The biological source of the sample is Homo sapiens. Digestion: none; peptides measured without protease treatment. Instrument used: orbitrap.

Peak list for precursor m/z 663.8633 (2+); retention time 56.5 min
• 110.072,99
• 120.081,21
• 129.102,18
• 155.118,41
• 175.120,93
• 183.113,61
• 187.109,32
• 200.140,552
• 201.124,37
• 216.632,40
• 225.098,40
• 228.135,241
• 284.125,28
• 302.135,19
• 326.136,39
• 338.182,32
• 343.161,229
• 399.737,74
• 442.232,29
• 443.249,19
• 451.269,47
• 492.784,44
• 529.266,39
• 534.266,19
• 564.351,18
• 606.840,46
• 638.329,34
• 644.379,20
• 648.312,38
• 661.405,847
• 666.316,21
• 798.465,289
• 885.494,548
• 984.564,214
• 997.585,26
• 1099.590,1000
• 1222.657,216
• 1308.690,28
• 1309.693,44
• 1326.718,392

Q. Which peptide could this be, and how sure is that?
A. NIDVSHPIIYR
How sure: confident, 99%

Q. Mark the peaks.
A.
Imm-H: 110.072
y1: 175.120
internal VS: 187.109
a2: 200.140
internal SH: 225.098
b2: 228.135
internal DVS-H2O: 284.125
internal DVS: 302.135
b3-NH3: 326.136
y2: 338.182
b3: 343.161
y6++: 399.737
b4: 442.232
y7++: 443.249
y3: 451.269
y8++: 492.784
b5: 529.266
y4: 564.351
y10++: 606.840
a6: 638.329
y5-NH3: 644.379
b6-H2O: 648.312
y5: 661.405
b6: 666.316
y6: 798.465
y7: 885.494
y8: 984.564
y9: 1099.590
prec: 1326.718